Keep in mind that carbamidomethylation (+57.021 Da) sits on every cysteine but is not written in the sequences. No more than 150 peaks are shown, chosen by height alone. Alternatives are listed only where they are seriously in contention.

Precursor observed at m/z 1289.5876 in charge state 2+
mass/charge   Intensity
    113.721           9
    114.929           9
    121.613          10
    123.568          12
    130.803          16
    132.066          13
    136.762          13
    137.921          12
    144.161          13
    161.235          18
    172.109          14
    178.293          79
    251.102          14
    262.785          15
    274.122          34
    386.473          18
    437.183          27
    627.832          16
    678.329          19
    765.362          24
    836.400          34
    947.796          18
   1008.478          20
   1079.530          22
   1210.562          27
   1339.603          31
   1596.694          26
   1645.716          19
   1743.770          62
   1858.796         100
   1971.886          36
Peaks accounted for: 678.329 y6, 765.362 y7 +S, 836.400 y8 +A, 1008.478 y10 +TA, 1079.530 y11 +A, 1210.562 y12 +M, 1339.603 y13 +E, 1596.694 y15 +EQ, 1743.770 y16 +F, 1858.796 y17 +D, 1971.886 y18 +L, 274.122 b2 +LC, 437.183 b3 +Y
Ranking:
* LCYVALDFEQEMATAASSSS(+27.99)LEK [0.30]
* LCYVALDFEQEMATAASS(+27.99)SSLEK [0.30]
* LCYVALDFEQEMATAASSS(+27.99)SLEK [0.30]
These differ only in where the modification sits.

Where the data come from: Sample organism: Mus musculus. Sample conditions: material: CD4+ effector T cells; extract: Strep-Tactin affinity purification of PD-1 complexes. Digested with trypsin. Instrument used: Orbitrap Fusion Lumos. Fragment peaks have been charge-reduced to 1+ wherever their charge could be determined.